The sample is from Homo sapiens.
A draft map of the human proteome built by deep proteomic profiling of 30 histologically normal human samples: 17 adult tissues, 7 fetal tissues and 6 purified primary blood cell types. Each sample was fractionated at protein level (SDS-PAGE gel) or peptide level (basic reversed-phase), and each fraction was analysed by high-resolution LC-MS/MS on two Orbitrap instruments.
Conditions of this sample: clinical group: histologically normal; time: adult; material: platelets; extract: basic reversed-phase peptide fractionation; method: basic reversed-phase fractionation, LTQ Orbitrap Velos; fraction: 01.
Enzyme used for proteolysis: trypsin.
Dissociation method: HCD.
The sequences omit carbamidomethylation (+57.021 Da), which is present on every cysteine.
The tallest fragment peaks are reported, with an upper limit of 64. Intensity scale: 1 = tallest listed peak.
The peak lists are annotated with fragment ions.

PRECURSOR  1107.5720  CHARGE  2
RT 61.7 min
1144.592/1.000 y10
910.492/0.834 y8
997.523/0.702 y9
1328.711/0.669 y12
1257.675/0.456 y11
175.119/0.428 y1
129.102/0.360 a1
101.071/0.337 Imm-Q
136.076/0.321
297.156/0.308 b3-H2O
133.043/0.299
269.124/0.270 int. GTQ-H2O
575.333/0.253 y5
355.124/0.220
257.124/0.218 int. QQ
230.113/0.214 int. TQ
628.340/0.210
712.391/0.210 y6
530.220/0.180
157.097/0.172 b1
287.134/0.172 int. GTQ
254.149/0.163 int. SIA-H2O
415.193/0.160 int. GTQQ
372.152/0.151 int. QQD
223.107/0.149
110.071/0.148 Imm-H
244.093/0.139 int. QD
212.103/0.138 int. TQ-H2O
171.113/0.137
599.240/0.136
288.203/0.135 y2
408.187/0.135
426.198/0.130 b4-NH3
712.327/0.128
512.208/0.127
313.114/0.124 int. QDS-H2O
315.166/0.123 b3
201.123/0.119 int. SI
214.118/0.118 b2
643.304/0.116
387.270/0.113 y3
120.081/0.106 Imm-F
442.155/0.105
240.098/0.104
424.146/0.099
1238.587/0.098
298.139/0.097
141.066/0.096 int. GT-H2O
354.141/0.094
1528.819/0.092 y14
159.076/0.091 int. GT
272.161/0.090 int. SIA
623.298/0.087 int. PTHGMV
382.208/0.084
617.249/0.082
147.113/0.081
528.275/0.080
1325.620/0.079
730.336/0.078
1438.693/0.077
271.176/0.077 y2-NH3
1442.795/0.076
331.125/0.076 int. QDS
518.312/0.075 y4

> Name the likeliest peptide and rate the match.
[+43.0058]-IGTQQDSIAIFSPTHGMVIR
Reliability: firm, 99%

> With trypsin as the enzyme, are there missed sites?
No, none.

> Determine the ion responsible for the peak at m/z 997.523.
The peak at m/z 997.523 is assigned to y9, which represents the last 9 residues (SPTHGMVIR), charge 1+.